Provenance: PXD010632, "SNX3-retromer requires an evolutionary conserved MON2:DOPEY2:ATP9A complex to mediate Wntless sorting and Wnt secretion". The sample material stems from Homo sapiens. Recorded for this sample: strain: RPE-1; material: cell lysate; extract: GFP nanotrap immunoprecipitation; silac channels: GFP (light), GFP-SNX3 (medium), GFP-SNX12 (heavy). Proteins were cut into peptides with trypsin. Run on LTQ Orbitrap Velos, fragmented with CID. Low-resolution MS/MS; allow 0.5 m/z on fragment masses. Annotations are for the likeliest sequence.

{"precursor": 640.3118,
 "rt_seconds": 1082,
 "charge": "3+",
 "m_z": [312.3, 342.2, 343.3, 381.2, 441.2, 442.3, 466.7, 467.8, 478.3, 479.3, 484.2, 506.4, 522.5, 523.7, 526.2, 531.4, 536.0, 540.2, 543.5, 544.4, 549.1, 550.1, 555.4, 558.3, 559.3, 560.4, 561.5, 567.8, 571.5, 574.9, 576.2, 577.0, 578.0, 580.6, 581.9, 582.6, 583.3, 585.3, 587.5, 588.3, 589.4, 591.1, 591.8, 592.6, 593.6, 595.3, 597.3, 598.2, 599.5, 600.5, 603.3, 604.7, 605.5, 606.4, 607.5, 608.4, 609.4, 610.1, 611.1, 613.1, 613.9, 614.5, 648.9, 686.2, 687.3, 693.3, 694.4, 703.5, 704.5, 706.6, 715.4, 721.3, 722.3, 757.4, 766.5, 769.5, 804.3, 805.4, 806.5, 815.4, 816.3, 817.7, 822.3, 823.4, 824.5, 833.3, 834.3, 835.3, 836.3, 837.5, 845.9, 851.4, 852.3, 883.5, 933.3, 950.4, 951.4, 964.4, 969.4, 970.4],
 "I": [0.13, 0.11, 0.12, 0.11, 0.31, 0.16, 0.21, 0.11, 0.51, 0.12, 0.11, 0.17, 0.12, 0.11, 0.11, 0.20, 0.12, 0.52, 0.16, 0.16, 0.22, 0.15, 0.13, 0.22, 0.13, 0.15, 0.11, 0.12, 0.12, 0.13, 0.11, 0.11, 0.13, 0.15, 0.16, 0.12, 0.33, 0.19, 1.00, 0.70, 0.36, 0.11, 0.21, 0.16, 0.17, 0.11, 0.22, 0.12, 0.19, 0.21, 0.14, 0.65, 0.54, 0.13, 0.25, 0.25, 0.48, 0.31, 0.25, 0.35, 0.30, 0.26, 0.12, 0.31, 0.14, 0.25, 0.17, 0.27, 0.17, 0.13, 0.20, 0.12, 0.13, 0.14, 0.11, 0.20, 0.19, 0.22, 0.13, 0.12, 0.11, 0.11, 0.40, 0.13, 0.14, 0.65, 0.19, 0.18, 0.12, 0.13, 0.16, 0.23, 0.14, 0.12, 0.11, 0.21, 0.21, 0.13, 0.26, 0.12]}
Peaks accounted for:
381.2  y3
478.3  y4
693.3  y6
822.3  y7
950.4  y8
686.2  b5
833.3  b6
969.4  b7
721.3  b11++
604.7  b9-H2O++
479.3  y4 iso1
687.3  b5 iso1
823.4  y7 iso1
834.3  b6 iso1
970.4  b7 iso1
Likeliest peptide: C(cam)R(+10)EETFK(+8)QESQPPEK(+8) (confident, 99%)
Modifications: carbamidomethylation on C1, a heavy SILAC label on R2, a heavy SILAC label on K7 and a heavy SILAC label on K15
Elemental formula: C61[13C]18H125N15[15N]8O29S
Mass error: +1.8 ppm
Backbone bonds with an ion: 7 of 14
Protein match: Centrosomal protein of 170 kDa (CEP170, Q5SW79)
Species: Homo sapiens
Measured neutral mass: 1917.914 Da
Residues the ladder does not order: C1-T5, S10-Q11, P13-K15